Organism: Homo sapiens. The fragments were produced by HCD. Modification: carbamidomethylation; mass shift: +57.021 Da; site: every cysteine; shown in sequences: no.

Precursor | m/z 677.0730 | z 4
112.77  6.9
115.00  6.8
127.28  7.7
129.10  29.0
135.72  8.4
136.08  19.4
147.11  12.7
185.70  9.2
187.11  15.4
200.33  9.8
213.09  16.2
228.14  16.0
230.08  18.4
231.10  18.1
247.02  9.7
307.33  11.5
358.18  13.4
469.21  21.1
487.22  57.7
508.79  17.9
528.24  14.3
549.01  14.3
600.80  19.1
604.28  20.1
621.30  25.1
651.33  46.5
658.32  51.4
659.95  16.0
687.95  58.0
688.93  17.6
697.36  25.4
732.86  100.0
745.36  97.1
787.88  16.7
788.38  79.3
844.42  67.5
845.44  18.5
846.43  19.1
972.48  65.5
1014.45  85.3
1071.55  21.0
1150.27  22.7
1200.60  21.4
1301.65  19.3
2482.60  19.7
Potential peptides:
1) DNKEPLN[Deamidated]SDVQYTEVQVSSAESHK (very strong)
Elemental formula: C113H177N31O46; From protein: Platelet endothelial cell adhesion molecule (PECAM1, P16284); Species: Homo sapiens; Stretches of unproven order: D1-N2, P5-L6, N7-D9, V10-Q11, S19-H23
Matched peaks:
  732.86 y13++
  745.36 y7
  1014.45 b9
  788.38 y14-NH3++
  844.42 y8
  972.48 y9
  487.22 b4
  658.32 y6
  651.33 y12++
  129.10 y1-H2O
  697.36 b6
  621.30 b11++
  1200.60 y11
  469.21 b4-H2O
  1071.55 y10
  136.08 imm. Y
  1301.65 y12
  846.43 y15++
  600.80 y11++
  230.08 b2
  787.88 y14-H2O++
  228.14 internal VQ
  187.11 internal VS
  358.18 b3
  147.11 y1